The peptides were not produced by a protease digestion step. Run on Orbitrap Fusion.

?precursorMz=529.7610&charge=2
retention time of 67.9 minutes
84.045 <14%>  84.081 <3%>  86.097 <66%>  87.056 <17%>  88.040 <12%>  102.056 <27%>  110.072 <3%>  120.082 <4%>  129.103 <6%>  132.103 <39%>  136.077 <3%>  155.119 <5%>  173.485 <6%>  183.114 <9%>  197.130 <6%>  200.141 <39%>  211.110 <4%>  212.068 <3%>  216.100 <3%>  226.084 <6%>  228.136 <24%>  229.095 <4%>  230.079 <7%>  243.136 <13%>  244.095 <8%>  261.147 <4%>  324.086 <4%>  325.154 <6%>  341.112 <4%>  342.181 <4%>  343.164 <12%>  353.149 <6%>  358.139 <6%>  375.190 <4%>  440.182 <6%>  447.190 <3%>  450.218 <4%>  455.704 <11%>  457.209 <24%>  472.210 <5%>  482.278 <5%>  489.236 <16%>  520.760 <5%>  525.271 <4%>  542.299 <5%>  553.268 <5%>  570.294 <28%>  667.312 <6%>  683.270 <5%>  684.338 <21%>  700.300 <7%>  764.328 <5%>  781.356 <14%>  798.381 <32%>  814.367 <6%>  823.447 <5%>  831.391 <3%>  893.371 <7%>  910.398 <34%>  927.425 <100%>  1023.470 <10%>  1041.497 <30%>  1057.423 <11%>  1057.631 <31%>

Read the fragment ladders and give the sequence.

Neutral precursor mass: 1057.507 Da, from m/z 529.7610 at charge 2+.

From the C-terminus, the y series, with water plus one proton (19.018) as its origin:
y1 132.103: +113.085 = L/I
y2 261.147: +129.044 = E
y3 375.190: +114.043 = N
y4 489.236: +114.046 = N
y ion 831.391: +342.155 = residues not identified by this step
Difference between MH+ and the last y ion: 227.12 = maybe A + R, or L/I + N, or Q + V; order not shown

The b series goes from the N-terminus, and its starting value is a proton (1.007):
b2 228.136: +227.129 = maybe A + R, or L/I + N, or Q + V; order not shown
b3 342.181: +114.045 = N
b4 457.209: +115.028 = D
b5 570.294: +113.085 = L/I
b6 684.338: +114.044 = N
b7 798.381: +114.043 = N
b8 927.425: +129.044 = E
From the end of the b ladder to the whole peptide (MH+, less water): 113.08 = L/I

Sequence with mass gaps: [gap 227.129]NDLNNEL. Leu and Ile weigh the same, so both are written L.

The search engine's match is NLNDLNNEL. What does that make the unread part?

227.129 = NL (calculated 227.127)
Calculated mass 1057.504 Da; observed 1057.507 Da.

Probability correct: 0.99
What each peak is: 84.045 = immonium E-H2O | 86.097 = immonium L/I | 87.056 = a1 | 88.040 = immonium D | 102.056 = immonium E | 132.103 = y1 | 200.141 = a2 | 211.110 = b2-NH3 | 216.100 = internal NE-CO | 226.084 = internal NE-H2O | 228.136 = b2 | 229.095 = internal NN | 230.079 = internal ND | 243.136 = y2-H2O | 244.095 = internal NE | 261.147 = y2 | 325.154 = b3-NH3 | 342.181 = b3 | 343.164 = internal LND | 358.139 = internal NNE | 375.190 = y3 | 440.182 = b4-NH3 | 457.209 = b4 | 472.210 = y4-NH3 | 489.236 = y4 | 520.760 = prec-H2O++ | 542.299 = a5 | 553.268 = b5-NH3 | 570.294 = b5 | 667.312 = b6-NH3 | 684.338 = b6 | 781.356 = b7-NH3 | 798.381 = b7 | 814.367 = y7-NH3 | 831.391 = y7 | 910.398 = b8-NH3 | 927.425 = b8